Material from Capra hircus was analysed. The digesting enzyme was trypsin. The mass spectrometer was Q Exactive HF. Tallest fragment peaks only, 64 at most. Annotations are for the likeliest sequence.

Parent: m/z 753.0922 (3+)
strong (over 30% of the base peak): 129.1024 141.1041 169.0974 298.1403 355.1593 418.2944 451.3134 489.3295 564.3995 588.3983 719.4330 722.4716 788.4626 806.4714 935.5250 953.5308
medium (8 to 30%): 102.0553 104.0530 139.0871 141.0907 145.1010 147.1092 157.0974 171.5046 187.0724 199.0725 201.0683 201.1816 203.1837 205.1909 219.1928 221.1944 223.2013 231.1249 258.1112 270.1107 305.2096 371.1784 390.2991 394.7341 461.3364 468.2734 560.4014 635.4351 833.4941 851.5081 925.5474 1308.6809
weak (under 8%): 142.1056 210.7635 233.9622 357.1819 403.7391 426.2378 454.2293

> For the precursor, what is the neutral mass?
2256.255 Da, which is the difference m/z − 1.00728 multiplied by 3.

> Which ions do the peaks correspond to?
451.3134 = y1, 588.3983 = b3, 418.2944 = b1, 788.4626 = b5-H2O, 489.3295 = b2, 564.3995 = y2, 935.5250 = b6-H2O, 169.0974 = internal PA, 806.4714 = b5, 953.5308 = b6, 298.1403 = internal PAE, 719.4330 = b4, 355.1593 = internal PAEG, 129.1024 = internal GV-CO, 722.4716 = y4, 851.5081 = y5, 305.2096 = tag ion, 635.4351 = y3, 102.0553 = immonium E, 157.0974 = internal GV, 925.5474 = a6, 560.4014 = a3, 104.0530 = immonium M, 390.2991 = a1, 461.3364 = a2, 833.4941 = y5-H2O, 454.2293 = internal PAEGV

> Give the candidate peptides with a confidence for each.
(itraq8)-IAVMSFPAEGVESAIK(itraq8), 99%

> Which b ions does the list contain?
b1, b2, b3, b4, b5 and b6.

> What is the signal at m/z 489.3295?
m/z 489.3295 is assigned as b2, that is, the first 2 residues (IA), charge 1+.